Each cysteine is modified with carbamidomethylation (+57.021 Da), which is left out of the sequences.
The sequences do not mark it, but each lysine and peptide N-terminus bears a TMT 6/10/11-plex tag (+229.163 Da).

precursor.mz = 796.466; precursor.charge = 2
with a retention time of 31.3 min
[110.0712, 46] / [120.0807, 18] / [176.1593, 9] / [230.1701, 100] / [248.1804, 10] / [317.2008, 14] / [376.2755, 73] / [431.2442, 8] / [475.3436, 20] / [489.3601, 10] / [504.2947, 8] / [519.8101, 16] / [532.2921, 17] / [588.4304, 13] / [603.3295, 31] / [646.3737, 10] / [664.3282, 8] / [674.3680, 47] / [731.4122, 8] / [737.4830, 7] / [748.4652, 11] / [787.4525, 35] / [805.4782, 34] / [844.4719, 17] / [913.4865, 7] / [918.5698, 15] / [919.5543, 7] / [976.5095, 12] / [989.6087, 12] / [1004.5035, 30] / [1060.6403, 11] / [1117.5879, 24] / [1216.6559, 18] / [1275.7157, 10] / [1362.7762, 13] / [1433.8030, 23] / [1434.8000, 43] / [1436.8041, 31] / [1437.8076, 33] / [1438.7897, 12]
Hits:
* SGGTAALGCLVK, 99%
Mods: only the fixed ones
Chemical formula: C63[13C]8H124N16[15N]2O20S
Theoretical neutral mass: 1590.9169 Da
Intensity explained: 64%
Bonds covered: 10 of 11
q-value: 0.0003
Specificity: one end was not made by the enzyme
Order taken from the database: none
Marked peaks: intact tag = 230.1701; y1 = 376.2755; b6 = 674.3680; b7 = 787.4525; y5 = 805.4782; b5 = 603.3295; b9 = 1004.5035; b10 = 1117.5879; y2 = 475.3436; b11 = 1216.6559; b4 = 532.2921; b8 = 844.4719; y6 = 918.5698; b1 = 317.2008; y3 = 588.4304; a9 = 976.5095; y7 = 989.6087; y8 = 1060.6403; y4 = 748.4652; a6 = 646.3737; b3 = 431.2442; a4 = 504.2947

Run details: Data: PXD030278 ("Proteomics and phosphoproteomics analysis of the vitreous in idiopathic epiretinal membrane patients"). Sample from Homo sapiens. The study characterizes the vitreous proteome and phosphoproteome of patients with idiopathic epiretinal membrane, compared with patients with idiopathic macular hole as controls, to find fibrosis-related biomarkers and therapeutic targets. Samples were TMT-labelled and pooled, with parallel reaction monitoring used for verification. Sample conditions: material: vitreous humor. Digestion enzyme: trypsin. For these measurements the instrument was Orbitrap Exploris 480 and fragmentation was done by HCD.